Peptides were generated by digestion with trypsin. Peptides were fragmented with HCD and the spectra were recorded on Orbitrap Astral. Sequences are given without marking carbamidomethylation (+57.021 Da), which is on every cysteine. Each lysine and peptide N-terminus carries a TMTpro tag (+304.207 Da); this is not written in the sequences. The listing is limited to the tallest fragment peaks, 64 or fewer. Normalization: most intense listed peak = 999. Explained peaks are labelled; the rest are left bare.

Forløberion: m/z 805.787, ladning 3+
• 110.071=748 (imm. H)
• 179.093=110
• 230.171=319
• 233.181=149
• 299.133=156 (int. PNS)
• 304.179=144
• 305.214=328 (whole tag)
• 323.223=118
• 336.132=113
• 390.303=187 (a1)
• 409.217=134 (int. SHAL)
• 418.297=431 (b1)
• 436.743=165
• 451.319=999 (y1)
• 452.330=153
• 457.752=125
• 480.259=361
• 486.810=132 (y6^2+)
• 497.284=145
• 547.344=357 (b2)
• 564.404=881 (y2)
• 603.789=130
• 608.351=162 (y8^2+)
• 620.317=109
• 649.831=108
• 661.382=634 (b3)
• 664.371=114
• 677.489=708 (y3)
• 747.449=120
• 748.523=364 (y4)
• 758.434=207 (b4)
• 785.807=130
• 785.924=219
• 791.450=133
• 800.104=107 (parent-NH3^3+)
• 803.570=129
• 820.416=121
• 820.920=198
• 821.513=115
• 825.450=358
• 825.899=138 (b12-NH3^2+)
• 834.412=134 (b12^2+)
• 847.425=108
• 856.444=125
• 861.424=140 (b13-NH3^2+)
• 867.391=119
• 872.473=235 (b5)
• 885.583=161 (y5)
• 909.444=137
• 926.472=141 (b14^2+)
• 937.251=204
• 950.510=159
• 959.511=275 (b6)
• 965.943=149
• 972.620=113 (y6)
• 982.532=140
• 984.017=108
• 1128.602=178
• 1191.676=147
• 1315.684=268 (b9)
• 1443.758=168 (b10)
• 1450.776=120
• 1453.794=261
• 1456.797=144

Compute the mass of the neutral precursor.
Using (m/z − 1.00728) × 3, the mass is 2414.339 Da.

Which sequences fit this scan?
IENPNSLQDQSHALLK
Confidence in the match: 99%

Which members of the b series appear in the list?
b1, b2, b3, b4, b5, b6, b9, b10, b12 and b14.

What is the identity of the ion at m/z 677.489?
The peak at m/z 677.489 belongs to y3, i.e. the last 3 residues (LLK), charge 1+.